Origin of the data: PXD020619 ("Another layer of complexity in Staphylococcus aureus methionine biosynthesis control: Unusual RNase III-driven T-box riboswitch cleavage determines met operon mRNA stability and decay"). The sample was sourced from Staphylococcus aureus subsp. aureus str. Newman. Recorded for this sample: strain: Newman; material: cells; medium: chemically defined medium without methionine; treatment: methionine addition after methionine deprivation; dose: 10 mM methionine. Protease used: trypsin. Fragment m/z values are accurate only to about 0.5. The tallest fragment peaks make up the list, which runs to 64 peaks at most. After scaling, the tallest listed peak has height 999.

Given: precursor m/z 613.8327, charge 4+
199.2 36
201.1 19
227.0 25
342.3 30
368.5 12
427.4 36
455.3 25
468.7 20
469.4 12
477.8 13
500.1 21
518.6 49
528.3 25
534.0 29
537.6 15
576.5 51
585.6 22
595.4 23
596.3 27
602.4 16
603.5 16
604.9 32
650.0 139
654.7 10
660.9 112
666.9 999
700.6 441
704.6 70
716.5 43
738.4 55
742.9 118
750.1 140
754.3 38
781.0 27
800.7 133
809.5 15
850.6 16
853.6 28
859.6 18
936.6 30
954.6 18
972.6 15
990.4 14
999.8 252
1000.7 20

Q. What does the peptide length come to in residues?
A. Its length is 23 residues.

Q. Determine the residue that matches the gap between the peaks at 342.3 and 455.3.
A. Taking the difference yields 113.0, in agreement with leucine or isoleucine (L/I), residue mass 113.1.

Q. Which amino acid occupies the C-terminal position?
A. It is lysine (K).

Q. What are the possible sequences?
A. IIDIPSDVTVTFDGNHVTVKGPK
Chance of being right: 0.99
Also possible: none in contention

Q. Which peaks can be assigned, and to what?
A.
199.2,a2
342.3,b3
455.3,b4
528.3,y5
576.5,y11^2
650.0,y12^2
660.9,y19-H2O^3
666.9,y19^3
700.6,y13^2
704.6,y20^3
742.9,y21^3
750.1,y14^2
754.3,b7
800.7,y15^2
853.6,b8
936.6,b9-H2O
999.8,y19^2